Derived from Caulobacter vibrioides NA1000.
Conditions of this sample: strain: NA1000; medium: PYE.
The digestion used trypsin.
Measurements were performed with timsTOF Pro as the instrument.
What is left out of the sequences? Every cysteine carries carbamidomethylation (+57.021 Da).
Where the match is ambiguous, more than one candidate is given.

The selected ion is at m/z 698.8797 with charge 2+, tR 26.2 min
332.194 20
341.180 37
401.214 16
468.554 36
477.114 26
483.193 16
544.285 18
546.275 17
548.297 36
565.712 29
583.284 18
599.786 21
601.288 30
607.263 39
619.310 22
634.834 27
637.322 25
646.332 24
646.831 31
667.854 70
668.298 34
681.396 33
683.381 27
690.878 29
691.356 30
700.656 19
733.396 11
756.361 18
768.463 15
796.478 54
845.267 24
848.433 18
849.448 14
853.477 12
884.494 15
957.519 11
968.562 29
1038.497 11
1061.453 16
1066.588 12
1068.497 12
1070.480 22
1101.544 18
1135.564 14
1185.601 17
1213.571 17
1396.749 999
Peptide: no peptide assigned
Neutral mass: 1395.745 Da